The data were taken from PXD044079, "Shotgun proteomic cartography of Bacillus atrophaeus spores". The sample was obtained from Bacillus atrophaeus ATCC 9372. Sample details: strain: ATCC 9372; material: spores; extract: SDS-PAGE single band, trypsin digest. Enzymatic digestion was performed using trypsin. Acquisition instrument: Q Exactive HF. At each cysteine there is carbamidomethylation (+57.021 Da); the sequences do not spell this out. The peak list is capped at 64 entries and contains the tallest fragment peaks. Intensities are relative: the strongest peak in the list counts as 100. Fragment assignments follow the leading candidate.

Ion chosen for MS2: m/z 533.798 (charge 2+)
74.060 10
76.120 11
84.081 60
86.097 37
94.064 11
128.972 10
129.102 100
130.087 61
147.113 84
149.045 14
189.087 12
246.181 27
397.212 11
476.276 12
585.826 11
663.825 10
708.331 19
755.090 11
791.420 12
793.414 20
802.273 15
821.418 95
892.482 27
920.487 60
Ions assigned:
y1 +K	147.113
y2 +V	246.181
b2 +TS	189.087
b6	708.331
b7 +L	821.418
b8 +V	920.487
y1-18	129.102
y1-17	130.087
a1	74.060
immonium K-17	84.081
immonium L/I	86.097
Shortlist: {"TSYREALVK": "99%"}
Mods: none; Calculated mass: 1065.5819 Da; Share of listed intensity explained: 76%; Cleavages seen: 4 of 8; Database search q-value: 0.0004; Protein: Histidine--tRNA ligase (hisS, A0ABM5LZI4); Protein positions: 174-182; Taxon: Bacillus atrophaeus; Neutral mass: 1065.581 Da; Stretches of unproven order: T1-S2, Y3-A6